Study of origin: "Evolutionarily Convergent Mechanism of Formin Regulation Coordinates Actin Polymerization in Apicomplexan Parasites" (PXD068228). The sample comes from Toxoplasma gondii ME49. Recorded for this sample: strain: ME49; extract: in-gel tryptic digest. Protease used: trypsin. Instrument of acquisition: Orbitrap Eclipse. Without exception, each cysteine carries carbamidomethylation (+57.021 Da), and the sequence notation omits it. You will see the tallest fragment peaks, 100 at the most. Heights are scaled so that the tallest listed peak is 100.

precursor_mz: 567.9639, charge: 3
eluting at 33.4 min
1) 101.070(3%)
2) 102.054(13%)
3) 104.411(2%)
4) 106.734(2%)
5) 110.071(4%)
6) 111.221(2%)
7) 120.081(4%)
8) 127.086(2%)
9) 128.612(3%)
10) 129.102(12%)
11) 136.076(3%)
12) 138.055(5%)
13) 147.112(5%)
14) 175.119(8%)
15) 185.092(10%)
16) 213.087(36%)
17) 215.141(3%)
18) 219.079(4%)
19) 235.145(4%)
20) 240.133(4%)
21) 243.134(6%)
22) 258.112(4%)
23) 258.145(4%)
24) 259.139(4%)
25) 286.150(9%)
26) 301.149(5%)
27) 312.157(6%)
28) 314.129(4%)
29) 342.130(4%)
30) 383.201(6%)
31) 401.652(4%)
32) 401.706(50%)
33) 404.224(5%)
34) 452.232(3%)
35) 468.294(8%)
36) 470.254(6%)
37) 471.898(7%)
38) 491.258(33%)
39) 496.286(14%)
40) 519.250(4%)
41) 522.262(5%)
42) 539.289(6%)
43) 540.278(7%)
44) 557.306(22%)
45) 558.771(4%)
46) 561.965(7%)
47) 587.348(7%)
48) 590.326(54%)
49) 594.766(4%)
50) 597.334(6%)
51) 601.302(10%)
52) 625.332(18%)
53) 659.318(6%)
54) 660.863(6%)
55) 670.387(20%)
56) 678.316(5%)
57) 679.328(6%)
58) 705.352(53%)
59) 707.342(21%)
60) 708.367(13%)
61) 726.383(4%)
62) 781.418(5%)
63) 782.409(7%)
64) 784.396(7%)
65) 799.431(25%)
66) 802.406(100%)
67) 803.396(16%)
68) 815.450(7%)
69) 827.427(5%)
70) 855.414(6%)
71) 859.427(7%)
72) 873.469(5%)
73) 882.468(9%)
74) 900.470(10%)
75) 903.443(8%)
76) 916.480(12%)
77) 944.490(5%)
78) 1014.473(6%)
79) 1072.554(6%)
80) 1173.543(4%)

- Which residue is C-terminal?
  R, that is, arginine.

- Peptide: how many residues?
  Number of residues: 15.

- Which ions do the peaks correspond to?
  175.12 -> y1; 404.22 -> y3; 491.26 -> y4; 590.33 -> y5; 705.35 -> y6; 802.41 -> y7; 401.71 -> y7^2; 452.23 -> y8^2; 557.31 -> b5; 670.39 -> b6; 799.43 -> b7; 900.47 -> b8; 259.14 -> y2-NH3; 784.40 -> y7-H2O; 240.13 -> b2-NH3; 120.08 -> b2-H2O^2; 539.29 -> b5-H2O; 540.28 -> b5-NH3; 781.42 -> b7-H2O; 782.41 -> b7-NH3; 882.47 -> b8-H2O; 561.97 -> p-H2O^3; 185.09 -> internal PD-CO; 213.09 -> internal PD; 215.14 -> internal LE-CO; 243.13 -> internal LE; 301.15 -> internal NSV; 312.16 -> internal PDV; 101.07 -> imm(Q); 102.05 -> imm(E)

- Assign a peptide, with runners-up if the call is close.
  * KQNSVLETPDVSQTR (firm, 99%)
Probable co-eluting peptide: REPLETEPDEQEEVHFRK, 4+, precursor 567.78. Ions: 147.11 -> y1; 286.15 -> b2; 383.20 -> b3; 496.29 -> b4; 625.33 -> b5; 726.38 -> b6; 815.45 -> y6; 944.49 -> y7; 1072.55 -> y8